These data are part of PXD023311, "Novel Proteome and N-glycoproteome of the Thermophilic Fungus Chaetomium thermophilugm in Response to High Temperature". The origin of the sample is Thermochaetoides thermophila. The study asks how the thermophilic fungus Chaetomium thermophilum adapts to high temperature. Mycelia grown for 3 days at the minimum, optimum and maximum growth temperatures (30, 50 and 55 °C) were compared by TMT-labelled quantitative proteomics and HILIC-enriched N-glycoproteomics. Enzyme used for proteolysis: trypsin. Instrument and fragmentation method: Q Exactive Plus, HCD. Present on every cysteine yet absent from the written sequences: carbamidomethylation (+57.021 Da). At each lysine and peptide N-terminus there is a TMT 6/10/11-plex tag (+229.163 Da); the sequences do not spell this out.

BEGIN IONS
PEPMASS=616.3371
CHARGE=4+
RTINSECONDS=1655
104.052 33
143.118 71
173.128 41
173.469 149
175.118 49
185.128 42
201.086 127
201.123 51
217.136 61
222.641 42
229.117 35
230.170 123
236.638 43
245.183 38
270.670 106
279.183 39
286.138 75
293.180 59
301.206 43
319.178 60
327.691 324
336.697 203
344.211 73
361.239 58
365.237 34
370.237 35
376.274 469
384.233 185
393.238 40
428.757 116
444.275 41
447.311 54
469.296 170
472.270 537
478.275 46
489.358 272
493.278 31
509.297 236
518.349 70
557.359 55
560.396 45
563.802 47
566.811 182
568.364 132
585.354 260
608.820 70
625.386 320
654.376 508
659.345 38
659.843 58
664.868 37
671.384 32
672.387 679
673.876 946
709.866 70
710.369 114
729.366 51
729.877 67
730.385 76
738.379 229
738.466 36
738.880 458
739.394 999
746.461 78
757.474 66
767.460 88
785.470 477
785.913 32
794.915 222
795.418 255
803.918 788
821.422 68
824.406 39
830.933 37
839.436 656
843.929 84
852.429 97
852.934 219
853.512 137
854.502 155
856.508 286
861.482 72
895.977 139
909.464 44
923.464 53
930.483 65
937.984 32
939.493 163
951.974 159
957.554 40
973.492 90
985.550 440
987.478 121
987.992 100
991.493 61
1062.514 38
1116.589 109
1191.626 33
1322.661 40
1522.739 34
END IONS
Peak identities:
ion	m/z
y1	376.274
y2	489.358
y2^2+	245.183
y3	560.396
y5	746.461
y6	861.482
y7^2+	509.297
y8^2+	566.811
y10^2+	673.876
y11^2+	739.394
y12^2+	803.918
y13^2+	839.436
y14^2+	895.977
y15^2+	939.493
b1	344.211
b2	472.270
b3	585.354
b4	672.387
b5	785.470
b6	856.508
b7	985.550
b8	1116.589
b14^2+	923.464
b15^2+	951.974
y9-17^2+	608.820
y10-18^2+	664.868
y11-18^2+	730.385
y12-18^2+	794.915
y15-18^2+	930.483
b4-18	654.376
b5-18	767.460
a2	444.275
a3	557.359
a5	757.474
a7	957.554
IS-28 internal	173.128
LA internal	185.128
AE internal	201.086
IS internal	201.123
immonium M	104.052
whole tag	230.170
y12-18^2+ 13C	795.418
Ranked matches:
  NQISLAEMITDRDEGALK (confident)
Chemical formula: C99[13C]8H182N26[15N]2O35S
Monoisotopic mass: 2461.3252 Da
Precursor mass error: -2.4 ppm
Cleavages seen: 16 of 17
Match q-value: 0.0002
Protein: Putative nucleosome assembly protein (CTHT_0028090, G0S7G8)
Protein positions: 190-207